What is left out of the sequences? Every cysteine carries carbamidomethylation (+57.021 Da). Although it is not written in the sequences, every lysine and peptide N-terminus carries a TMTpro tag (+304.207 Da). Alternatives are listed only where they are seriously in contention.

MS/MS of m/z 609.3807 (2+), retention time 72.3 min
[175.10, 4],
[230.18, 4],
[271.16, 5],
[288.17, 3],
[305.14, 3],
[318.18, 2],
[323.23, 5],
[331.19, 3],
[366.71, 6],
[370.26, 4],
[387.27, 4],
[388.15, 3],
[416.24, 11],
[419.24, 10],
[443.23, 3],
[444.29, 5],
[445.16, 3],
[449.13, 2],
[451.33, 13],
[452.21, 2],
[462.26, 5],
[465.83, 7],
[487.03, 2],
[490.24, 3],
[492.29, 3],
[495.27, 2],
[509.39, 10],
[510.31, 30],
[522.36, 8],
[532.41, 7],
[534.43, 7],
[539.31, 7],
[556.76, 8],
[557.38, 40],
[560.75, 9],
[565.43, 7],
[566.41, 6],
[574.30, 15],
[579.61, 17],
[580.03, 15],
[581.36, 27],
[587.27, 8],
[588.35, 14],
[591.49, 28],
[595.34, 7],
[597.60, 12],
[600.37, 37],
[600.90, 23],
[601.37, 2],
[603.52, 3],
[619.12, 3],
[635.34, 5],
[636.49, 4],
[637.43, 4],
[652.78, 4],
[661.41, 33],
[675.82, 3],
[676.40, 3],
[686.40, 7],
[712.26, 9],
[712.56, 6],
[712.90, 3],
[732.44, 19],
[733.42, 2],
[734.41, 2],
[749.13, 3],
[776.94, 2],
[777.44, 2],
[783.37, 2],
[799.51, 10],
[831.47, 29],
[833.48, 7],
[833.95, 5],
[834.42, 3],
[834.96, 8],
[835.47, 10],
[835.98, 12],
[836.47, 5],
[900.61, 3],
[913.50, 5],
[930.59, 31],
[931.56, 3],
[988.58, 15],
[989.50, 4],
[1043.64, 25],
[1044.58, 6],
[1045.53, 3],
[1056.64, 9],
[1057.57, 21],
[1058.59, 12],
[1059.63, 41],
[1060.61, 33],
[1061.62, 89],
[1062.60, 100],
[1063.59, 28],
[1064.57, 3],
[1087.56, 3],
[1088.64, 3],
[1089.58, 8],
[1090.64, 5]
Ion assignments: 175.10 y1 | 288.17 y2 | 387.27 y3 | 557.38 y5 | 686.40 y6 | 799.51 y7 | 419.24 b1 | 532.41 b2 | 661.41 b3 | 732.44 b4 | 831.47 b5 | 930.59 b6 | 1043.64 b7 | 271.16 y2-NH3 | 370.26 y3-NH3 | 913.50 b6-NH3 | 600.37 p-H2O++ | 733.42 b4 M+1 | 931.56 b6 M+1 | 1044.58 b7 M+1
First choice: NLEAVVLR
Probability: 99%
Modifications: only the fixed ones | Mass error: +0.4 ppm | Share of listed intensity explained: 26% | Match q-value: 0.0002 | Residues the ladder does not order: none

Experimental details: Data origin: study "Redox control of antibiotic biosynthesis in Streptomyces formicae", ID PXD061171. Material from Streptomyces formicae was analysed. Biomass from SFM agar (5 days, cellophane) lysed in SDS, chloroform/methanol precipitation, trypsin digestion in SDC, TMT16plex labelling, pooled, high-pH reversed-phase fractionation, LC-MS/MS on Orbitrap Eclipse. Sample details: material: whole-cell biomass; medium: SFM agar; time: 5 days growth. The digesting enzyme was trypsin. Fragment spectra were generated by CID and measured on Orbitrap Eclipse. The fragment scans are low resolution (about ±0.5 m/z).